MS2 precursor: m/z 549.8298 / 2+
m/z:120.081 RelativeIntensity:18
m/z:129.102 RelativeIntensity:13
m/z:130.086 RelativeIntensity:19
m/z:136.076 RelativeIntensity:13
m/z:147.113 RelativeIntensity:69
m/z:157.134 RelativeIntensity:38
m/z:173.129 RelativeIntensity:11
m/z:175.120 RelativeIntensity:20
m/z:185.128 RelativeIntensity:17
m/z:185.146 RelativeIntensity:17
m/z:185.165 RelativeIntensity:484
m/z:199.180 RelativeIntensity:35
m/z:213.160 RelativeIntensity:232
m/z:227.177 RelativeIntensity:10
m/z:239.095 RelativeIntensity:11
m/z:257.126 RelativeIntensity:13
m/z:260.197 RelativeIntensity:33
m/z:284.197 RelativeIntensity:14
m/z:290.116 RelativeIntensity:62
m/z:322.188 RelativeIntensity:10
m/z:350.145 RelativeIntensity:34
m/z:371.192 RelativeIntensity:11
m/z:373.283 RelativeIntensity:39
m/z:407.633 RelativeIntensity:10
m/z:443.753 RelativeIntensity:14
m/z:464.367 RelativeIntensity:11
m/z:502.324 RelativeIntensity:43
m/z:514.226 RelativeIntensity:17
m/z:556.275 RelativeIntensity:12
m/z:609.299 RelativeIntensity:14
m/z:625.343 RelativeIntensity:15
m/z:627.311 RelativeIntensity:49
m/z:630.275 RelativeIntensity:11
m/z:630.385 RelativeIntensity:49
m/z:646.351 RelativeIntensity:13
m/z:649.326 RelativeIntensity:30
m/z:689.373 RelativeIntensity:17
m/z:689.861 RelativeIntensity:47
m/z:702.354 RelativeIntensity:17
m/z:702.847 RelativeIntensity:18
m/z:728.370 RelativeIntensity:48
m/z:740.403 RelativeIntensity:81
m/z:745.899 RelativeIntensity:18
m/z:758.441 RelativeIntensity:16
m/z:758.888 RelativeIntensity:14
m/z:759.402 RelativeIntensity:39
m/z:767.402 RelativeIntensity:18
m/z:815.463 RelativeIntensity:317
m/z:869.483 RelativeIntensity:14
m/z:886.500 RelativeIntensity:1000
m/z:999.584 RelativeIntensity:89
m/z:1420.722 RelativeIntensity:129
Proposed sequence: VLAGQQELIK, 0.99
Modifications: none | Error: +0.5 ppm | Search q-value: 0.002 | Peptide ends: one end was not made by the enzyme
Fragment annotation:
129.102 y1-18
130.086 y1-17
147.113 y1
157.134 int. LA-28
185.128 int. LA
185.165 a2
199.180 int. LI-28
213.160 b2
227.177 int. LI
257.126 int. QQ
260.197 y2
284.197 b3
371.192 int. QEL
373.283 y3
443.753 y8^2
502.324 y4
630.385 y5
758.441 y6
815.463 y7
886.500 y8
999.584 y9

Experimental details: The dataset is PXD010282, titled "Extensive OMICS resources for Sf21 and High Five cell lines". The study's record names Spodoptera frugiperda and Trichoplusia ni. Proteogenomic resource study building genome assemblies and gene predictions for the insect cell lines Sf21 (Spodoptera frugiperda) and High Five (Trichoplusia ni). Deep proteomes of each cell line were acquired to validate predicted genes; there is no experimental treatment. Sample details: strain: High Five; material: cells; extract: tryptic peptides, high pH reversed-phase prefractionated; method: MaxQuant Andromeda peak list, HCD FTMS. Digestion: trypsin. Where isotope peaks gave a fragment's charge, it was converted to its singly charged m/z.